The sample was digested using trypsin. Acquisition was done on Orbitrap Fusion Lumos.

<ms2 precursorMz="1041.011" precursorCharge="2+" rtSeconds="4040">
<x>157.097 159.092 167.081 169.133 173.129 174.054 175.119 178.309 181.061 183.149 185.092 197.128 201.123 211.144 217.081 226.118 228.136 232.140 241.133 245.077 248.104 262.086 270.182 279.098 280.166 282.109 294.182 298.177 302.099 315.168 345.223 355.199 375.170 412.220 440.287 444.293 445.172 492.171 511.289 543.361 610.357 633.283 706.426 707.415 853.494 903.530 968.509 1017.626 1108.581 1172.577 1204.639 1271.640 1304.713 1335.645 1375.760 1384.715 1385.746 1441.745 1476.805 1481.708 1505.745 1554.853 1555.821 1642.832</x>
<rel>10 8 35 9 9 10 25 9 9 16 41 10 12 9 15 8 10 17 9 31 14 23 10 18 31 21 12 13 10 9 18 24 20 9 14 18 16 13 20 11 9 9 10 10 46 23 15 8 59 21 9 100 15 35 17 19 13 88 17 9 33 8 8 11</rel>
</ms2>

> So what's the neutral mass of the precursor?
2080.007 Da, from (m/z − 1.00728) × 2.

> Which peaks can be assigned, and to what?
175.119 = y1, 232.140 = y2, 345.223 = y3, 444.293 = y4, 543.361 = y5, 706.426 = y6, 853.494 = y7, 1172.577 = y10, 1335.645 = y11, 1505.745 = y13, 279.098 = b2, 633.283 = b6, 1108.581 = y10-CH4SO, 1271.640 = y11-CH4SO, 1441.745 = y13-CH4SO, 445.172 = b4-H2O, 270.182 = int VLG, 280.166 = int PSI-H2O, 298.177 = int PSI, 355.199 = int PSIG

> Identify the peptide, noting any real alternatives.
YDPSIGIYGM(ox)DFYVVLGR
Conf.: 99%

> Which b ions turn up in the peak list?
b2 and b6.

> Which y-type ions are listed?
y1, y2, y3, y4, y5, y6, y7, y10, y11 and y13.

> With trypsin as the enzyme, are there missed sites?
No, none.

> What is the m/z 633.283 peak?
What appears at m/z 633.283 is b6, namely the first 6 residues (YDPSIG), charge 1+.